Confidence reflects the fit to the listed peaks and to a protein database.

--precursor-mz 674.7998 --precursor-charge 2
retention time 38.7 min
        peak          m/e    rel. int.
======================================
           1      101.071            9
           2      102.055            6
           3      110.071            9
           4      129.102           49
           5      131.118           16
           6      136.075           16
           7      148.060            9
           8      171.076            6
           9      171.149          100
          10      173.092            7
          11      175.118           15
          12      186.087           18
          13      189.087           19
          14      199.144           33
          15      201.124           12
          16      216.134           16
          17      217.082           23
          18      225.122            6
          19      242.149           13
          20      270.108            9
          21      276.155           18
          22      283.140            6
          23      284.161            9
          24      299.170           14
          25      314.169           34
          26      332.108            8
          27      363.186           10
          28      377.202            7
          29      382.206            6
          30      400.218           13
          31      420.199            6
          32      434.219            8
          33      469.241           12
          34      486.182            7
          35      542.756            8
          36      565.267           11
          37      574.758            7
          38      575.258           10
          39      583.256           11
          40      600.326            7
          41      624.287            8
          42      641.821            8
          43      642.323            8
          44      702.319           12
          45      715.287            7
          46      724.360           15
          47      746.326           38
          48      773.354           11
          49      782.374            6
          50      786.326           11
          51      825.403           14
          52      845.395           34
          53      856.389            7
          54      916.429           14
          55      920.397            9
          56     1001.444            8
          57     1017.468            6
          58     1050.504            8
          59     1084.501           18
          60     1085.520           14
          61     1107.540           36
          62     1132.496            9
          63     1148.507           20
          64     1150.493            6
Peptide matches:
#1 SEDTAVYYC[Propionamide]AR (90%)
Modified residues: propionamide on C9
Precursor error: +6.3 ppm
Explained intensity: 23%
Peak annotations: {"y1": 175.118, "y3": 420.199, "y4": 583.256, "y5": 746.326, "y6": 845.395, "y7": 916.429, "y8": 1017.468, "y9": 1132.496, "b2": 217.082, "b3": 332.108, "b5-H2O": 486.182, "a2": 189.087, "E immonium": 102.055, "Y immonium": 136.075}
Likely co-fragmented peptide: VVDLM[Oxidation]AHMASKE/2 at m/z 673.82, with y1 148.060, b2 199.144, y2 276.155, b3 314.169, y3 363.186, y4 434.219, y6 702.319, y7 773.354, y8 920.397, y10 1148.507

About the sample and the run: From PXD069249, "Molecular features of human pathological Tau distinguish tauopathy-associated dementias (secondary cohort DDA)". The sample was prepared from Homo sapiens. Enzymatic digestion was performed using trypsin. The peptide ions were fragmented by HCD; the mass spectrometer was Q Exactive HF.